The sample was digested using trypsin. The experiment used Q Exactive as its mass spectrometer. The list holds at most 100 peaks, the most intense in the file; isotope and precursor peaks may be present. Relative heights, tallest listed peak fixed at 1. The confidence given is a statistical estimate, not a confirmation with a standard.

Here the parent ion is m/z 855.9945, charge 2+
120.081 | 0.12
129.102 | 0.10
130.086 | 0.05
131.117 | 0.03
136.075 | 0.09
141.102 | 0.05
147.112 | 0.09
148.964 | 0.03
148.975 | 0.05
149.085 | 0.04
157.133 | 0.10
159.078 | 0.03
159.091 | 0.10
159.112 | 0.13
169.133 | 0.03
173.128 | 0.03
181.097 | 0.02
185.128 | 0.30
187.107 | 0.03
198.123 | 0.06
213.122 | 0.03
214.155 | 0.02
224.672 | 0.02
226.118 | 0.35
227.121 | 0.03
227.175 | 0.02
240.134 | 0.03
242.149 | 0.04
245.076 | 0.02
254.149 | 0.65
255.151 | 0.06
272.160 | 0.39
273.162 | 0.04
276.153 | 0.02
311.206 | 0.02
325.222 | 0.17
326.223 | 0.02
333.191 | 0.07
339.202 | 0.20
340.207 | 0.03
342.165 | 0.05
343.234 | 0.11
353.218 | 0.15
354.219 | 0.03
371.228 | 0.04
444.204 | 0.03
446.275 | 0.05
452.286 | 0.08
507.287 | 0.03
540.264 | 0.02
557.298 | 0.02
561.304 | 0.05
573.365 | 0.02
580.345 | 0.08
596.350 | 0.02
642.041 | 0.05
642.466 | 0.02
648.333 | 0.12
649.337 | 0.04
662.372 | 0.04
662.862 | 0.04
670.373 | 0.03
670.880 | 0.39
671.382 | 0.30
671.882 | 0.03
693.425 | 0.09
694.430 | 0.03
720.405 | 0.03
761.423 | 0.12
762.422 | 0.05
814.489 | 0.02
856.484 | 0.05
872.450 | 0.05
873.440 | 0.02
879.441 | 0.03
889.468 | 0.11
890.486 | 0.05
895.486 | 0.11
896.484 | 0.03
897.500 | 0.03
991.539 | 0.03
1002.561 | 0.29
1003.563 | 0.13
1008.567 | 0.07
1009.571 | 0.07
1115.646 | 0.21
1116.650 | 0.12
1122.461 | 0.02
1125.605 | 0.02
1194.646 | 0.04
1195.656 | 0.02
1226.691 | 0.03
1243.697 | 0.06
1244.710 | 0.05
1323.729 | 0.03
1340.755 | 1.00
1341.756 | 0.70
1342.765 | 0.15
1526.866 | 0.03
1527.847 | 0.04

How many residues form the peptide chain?
Length: 15 residues.

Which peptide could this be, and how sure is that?
1) LASVPQILQLSDLWK (0.99)

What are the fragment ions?
129.102 (y1-H2O), 130.086 (y1-NH3), 147.112 (y1), 157.133 (a2), 159.078 (internal-AS), 159.091 (immonium W), 159.112 (internal-SV-CO), 185.128 (b2), 187.107 (internal-SV), 198.123 (internal-PQ-CO), 214.155 (internal-QI-CO), 226.118 (internal-PQ), 227.121 (internal-PQ isotope), 227.175 (internal-IL), 242.149 (internal-QI), 254.149 (b3-H2O), 255.151 (b3-H2O isotope), 272.160 (b3), 273.162 (b3 isotope), 333.191 (y2), 339.202 (internal-PQI), 340.207 (internal-PQI isotope), 343.234 (a4), 353.218 (b4-H2O), 354.219 (b4-H2O isotope), 371.228 (b4), 444.204 (internal-QLSD), 446.275 (y3), 452.286 (internal-PQIL), 561.304 (y4), 580.345 (internal-PQILQ), 648.333 (y5), 649.337 (y5 isotope), 662.372 (y11-NH3 2+), 670.880 (y11 2+), 671.382 (y11 2+ isotope), 671.882 (y11 2+ 2nd isotope), 693.425 (internal-PQILQL), 694.430 (internal-PQILQL isotope), 761.423 (y6), 762.422 (y6 isotope), 872.450 (y7-NH3), 889.468 (y7), 1002.561 (y8), 1003.563 (y8 isotope), 1115.646 (y9), 1116.650 (y9 isotope), 1243.697 (y10), 1244.710 (y10 isotope), 1323.729 (y11-NH3), 1340.755 (y11), 1341.756 (y11 isotope), 1342.765 (y11 2nd isotope), 1526.866 (y13)